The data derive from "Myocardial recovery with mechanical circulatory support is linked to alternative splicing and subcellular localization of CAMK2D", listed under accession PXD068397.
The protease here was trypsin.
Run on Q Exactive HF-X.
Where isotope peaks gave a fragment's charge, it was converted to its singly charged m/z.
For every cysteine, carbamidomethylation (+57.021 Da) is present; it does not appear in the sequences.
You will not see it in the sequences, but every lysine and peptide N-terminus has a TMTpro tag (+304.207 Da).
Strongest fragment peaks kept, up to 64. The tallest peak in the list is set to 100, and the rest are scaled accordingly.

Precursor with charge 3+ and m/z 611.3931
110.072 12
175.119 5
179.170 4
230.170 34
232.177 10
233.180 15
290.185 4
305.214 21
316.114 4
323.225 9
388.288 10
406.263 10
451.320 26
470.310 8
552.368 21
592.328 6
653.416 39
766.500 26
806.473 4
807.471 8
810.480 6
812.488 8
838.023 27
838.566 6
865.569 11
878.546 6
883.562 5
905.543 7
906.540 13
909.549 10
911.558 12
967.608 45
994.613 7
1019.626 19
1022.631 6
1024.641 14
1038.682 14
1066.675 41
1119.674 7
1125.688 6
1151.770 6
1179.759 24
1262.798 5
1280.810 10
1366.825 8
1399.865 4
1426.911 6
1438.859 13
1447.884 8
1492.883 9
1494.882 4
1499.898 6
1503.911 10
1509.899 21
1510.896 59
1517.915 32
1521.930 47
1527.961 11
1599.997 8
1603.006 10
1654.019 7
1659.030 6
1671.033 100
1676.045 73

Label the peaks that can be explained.
y1 +K: 451.320
y2 +T: 552.368
y3 +T: 653.416
y4 +I: 766.500
y5 +V: 865.569
y6 +E: 994.613
y7 +K: 1426.911
b1 +T: 406.263
b2 +K: 838.566
b3 +E: 967.608
b4 +V: 1066.675
b5 +I: 1179.759
b6 +T: 1280.810
b6-H2O: 1262.798
a4: 1038.682
a5: 1151.770
intact tag: 305.214

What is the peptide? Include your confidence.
{"TKEVITTK": 0.99}